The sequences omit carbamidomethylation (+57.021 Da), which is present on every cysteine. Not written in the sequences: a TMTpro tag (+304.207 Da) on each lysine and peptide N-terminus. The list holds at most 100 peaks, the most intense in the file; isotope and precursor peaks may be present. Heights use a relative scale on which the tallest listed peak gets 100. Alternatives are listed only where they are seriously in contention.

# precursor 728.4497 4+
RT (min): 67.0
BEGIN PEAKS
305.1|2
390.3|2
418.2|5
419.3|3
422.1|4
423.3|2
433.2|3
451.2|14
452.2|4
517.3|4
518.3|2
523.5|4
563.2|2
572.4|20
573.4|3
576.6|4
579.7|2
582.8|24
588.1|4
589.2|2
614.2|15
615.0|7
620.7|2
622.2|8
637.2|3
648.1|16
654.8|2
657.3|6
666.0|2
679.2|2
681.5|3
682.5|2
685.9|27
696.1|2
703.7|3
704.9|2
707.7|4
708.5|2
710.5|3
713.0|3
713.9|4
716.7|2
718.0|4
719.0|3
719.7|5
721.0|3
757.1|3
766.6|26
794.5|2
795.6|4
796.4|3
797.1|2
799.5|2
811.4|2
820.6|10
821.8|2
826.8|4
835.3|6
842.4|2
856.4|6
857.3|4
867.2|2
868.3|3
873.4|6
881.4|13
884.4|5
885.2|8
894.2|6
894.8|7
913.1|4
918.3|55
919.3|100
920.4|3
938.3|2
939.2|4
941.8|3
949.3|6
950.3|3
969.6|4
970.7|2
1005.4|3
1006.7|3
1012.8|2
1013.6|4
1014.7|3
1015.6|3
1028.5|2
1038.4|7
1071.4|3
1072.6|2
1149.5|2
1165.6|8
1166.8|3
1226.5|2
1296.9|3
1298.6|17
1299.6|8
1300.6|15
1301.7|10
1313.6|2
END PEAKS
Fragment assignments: {"451.2": "y(1) +K", "614.2": "y(2) +Y", "856.4": "y(4) +EL", "969.6": "y(5) +I", "1165.6": "y(7) +PV", "884.4": "y(10)^2 +VAK", "1028.5": "b(3) +QYK", "572.4": "b(4)^2 +D", "622.2": "b(5)^2 +V", "582.8": "b(7)^3 +AK", "648.1": "b(9)^3 +PV", "685.9": "b(10)^3 +I", "766.6": "b(12)^3 or y(12)-H2O^3", "452.2": "y(1)+i", "857.3": "y(4)+i", "970.7": "y(5)+i", "1166.8": "y(7)+i"}
Putative IDs:
* QYKDVAKPVIELYK (confidence 0.99)
Theoretical neutral mass: 2909.7736 Da
Precursor error: -1.4 ppm
Bond coverage: 8 of 13
Source protein: Adenylate kinase 4, mitochondrial (AK4, P27144)
Location: 173-186
Species: Homo sapiens
Observed mass: 2909.770 Da

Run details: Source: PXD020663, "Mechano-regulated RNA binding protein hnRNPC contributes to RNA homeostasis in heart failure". Species of origin: Homo sapiens. Enzyme used for proteolysis: trypsin. Setup: Orbitrap Fusion Lumos, CID. Fragments were measured at unit resolution, so match them within 0.5 m/z.